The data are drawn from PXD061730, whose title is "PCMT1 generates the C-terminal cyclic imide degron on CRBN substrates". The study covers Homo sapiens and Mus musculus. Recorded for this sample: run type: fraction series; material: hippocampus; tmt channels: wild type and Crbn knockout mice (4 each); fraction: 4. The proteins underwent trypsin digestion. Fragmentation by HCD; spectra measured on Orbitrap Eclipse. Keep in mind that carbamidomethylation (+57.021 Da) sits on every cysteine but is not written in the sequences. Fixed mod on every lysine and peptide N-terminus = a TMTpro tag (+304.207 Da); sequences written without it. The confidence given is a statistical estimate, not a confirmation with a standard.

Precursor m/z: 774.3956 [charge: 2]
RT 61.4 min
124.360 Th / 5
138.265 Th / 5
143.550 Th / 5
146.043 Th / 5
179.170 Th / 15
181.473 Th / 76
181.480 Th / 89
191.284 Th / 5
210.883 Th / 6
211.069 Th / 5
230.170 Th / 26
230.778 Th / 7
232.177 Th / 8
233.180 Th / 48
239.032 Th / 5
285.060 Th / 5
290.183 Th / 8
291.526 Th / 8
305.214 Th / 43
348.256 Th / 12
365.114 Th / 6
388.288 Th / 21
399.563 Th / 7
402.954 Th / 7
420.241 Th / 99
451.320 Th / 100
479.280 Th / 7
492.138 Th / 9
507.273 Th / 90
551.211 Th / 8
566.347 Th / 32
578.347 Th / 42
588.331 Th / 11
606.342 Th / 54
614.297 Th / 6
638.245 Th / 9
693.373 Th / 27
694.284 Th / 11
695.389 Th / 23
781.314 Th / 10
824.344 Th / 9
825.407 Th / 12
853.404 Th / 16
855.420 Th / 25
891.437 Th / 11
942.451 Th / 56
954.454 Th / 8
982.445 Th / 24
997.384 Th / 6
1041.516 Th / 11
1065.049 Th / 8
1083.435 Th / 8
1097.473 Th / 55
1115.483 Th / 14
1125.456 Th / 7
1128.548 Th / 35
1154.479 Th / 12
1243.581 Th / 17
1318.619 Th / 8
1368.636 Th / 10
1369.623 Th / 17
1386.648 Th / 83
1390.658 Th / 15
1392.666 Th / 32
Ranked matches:
  DSVSCEDK - 99%
Modified residues: only the fixed ones; Molecular formula: C51[13C]14H108N12[15N]4O24S; Theoretical neutral mass: 1546.7794 Da; Error: -1.8 ppm; Cleavages seen: 7 of 7; Taxon: Mus musculus; Observed mass: 1546.777 Da; Order not fixed by the main ion series: none
Fragment assignments: 451.320 is y_1; 566.347 is y_2; 695.389 is y_3; 855.420 is y_4; 942.451 is y_5; 1041.516 is y_6; 1128.548 is y_7; 420.241 is b_1; 507.273 is b_2; 606.342 is b_3; 693.373 is b_4; 853.404 is b_5; 982.445 is b_6; 1097.473 is b_7; 588.331 is b_3-H2O; 479.280 is a_2; 578.347 is a_3; 825.407 is a_5; 954.454 is a_6; 492.138 is int SCED; 305.214 is whole tag